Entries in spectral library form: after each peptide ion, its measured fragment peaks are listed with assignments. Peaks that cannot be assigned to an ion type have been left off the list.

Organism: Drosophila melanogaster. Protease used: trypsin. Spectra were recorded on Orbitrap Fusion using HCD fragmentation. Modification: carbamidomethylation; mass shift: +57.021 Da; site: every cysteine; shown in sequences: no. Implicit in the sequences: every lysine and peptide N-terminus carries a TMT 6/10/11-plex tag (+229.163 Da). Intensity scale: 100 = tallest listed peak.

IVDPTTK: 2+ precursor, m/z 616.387
BEGIN PEAKS
230.170,100 <cleaved tag>
315.259,27 <a1>
343.254,33 <b1>
376.275,27 <y1>
414.327,4 <a2>
442.322,15 <b2>
477.323,17 <y2>
557.349,75 <b3>
578.368,6 <y3>
657.414,4 <y4-H2O>
675.423,99 <y4>
790.451,9 <y5>
889.517,13 <y6>
END PEAKS
Assignment confidence: 99%

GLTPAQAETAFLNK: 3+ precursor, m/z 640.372
BEGIN PEAKS
120.081,35 <Imm-F>
169.097,8 <internal PA>
173.092,7 <internal TA>
201.087,9 <internal AE>
230.170,56 <cleaved tag>
297.156,27 <internal PAQ>
376.276,27 <y1>
400.276,13 <b2>
473.291,11 <y2-NH3>
483.313,15 <b3-H2O>
490.318,70 <y2>
501.323,100 <b3>
603.402,47 <y3>
669.413,72 <b5>
750.471,30 <y4>
769.478,12 <a6>
797.471,61 <b6>
821.508,16 <y5>
868.505,10 <b7>
922.556,10 <y6>
997.553,8 <b8>
END PEAKS
Assignment confidence: 99%